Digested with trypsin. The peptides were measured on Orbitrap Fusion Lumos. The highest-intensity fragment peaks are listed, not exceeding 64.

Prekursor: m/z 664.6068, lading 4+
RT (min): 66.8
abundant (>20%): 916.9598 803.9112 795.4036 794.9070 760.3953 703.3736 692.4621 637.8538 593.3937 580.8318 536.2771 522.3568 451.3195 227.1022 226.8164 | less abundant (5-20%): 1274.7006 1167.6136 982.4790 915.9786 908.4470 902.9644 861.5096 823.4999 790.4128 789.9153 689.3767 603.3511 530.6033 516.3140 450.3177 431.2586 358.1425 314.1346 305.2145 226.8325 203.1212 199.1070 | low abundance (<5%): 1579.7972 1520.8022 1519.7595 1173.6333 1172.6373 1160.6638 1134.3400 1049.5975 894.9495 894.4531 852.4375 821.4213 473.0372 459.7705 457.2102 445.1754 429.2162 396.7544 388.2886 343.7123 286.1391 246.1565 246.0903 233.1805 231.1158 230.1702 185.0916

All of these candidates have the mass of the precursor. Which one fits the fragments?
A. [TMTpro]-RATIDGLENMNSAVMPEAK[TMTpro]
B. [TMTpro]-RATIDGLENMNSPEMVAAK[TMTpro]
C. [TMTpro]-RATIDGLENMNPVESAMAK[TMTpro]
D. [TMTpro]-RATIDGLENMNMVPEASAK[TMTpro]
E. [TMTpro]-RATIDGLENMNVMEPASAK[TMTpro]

Answer B: [TMTpro]-RATIDGLENMNSPEMVAAK[TMTpro].

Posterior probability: 99%
Peak annotations: internal SP 185.0916 | internal PE-CO 199.1070 | internal MV-CO 203.1212 | internal PE 227.1022 | internal MV 231.1158 | internal NM 246.0903 | internal IDG 286.1391 | tag ion 305.2145 | internal SPE 314.1346 | internal PEM 358.1425 | b5 2+ 431.2586 | internal SPEM 445.1754 | y1 451.3195 | internal PEMV 457.2102 | b6 2+ 459.7705 | b7 2+ 516.3140 | y2 522.3568 | b8 2+ 580.8318 | y3 593.3937 | b9 2+ 637.8538 | y4 692.4621 | b10 2+ 703.3736 | b11 2+ 760.3953 | b12-H2O 2+ 794.9070 | b12-NH3 2+ 795.4036 | b12 2+ 803.9112 | y5 823.4999 | b13 2+ 852.4375 | b5 861.5096 | b14-NH3 2+ 908.4470 | b14 2+ 916.9598 | b15 2+ 982.4790 | y7 1049.5975 | b8 1160.6638 | b9 1274.7006